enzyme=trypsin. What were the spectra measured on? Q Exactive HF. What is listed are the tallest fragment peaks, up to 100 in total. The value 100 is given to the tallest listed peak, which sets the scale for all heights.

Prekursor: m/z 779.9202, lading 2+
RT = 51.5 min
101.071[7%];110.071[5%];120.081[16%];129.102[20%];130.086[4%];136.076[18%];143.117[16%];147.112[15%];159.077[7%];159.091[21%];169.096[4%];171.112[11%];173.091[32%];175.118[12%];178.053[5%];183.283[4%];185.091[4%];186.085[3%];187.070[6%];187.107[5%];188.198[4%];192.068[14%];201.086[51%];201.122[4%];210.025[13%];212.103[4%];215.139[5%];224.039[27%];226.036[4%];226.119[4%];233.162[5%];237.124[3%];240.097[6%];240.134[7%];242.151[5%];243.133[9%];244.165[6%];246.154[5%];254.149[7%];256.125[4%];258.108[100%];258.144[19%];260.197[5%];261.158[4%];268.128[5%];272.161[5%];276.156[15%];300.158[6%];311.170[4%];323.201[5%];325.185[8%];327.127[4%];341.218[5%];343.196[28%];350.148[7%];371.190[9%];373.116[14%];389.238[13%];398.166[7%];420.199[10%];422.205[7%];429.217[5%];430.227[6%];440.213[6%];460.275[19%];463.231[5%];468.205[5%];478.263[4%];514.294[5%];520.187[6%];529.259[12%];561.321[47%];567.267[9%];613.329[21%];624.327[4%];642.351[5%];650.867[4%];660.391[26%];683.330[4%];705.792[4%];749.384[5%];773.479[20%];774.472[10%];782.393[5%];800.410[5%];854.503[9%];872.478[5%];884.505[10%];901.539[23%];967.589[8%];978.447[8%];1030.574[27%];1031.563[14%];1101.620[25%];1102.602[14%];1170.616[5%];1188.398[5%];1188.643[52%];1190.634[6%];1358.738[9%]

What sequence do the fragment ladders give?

The precursor has m/z 779.9202 and charge 2+, which gives a neutral mass of 1557.826 Da.

With water plus a proton (19.018) as the starting point, the y ladder from the C-terminus reads:
y1 147.112: +128.094 = K
y2 276.156: +129.044 = E
y3 389.238: +113.082 = L/I
y4 460.275: +71.037 = A
y5 561.321: +101.046 = T
y6 660.391: +99.070 = V
y7 773.479: +113.088 = L/I
y8 901.539: +128.060 = Q
y9 1030.574: +129.035 = E
y10 1101.620: +71.046 = A
y11 1188.643: +87.023 = S
y13 1358.738: +170.095 = a gap that may be A + V, or G + L/I (this step gives no order)
Mass difference, last y ion to MH+: 200.10 = a gap that may be A + E (this step gives no order)

Start at 1.007 (a proton) and follow the b series from the N-terminus:
b2 201.086: +200.079 = a gap that may be A + E, or C + P (this step gives no order)
b3 258.108: +57.022 = G
b4 371.190: +113.082 = L/I
b6 529.259: +158.069 = a gap that may be A + S, or G + T (this step gives no order)

Reading, N- to C-terminus: <200.079>GLSAEQLVTALEK (unresolved stretches are given as masses). L is written for L/I.

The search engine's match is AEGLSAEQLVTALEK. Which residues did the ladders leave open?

AE weighs 200.080, for the gap of 200.079.
Whole peptide: calculated 1557.825 Da, measured 1557.826.

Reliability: 99%
Marked peaks: y1+ 147.112; y2+ 276.156; y3+ 389.238; y4+ 460.275; y5+ 561.321; y6+ 660.391; y7+ 773.479; y8+ 901.539; y9+ 1030.574; y10+ 1101.620; y11+ 1188.643; y13+ 1358.738; b2+ 201.086; b3+ 258.108; b4+ 371.190; b6+ 529.259; y1-H2O+ 129.102; y1-NH3+ 130.086; y2-H2O+ 258.144; y8-NH3+ 884.505; b3-H2O+ 240.097; b5-H2O+ 440.213; a2+ 173.091; a4+ 343.196; GL-CO internal 143.117; SA internal 159.077; GL internal 171.112; EG internal 187.070; LS internal 201.122; LE-CO internal 215.139; QL internal 242.151; LE internal 243.133; LSA-H2O internal 254.149; LSA internal 272.161; QLV internal 341.218; immonium Q 101.071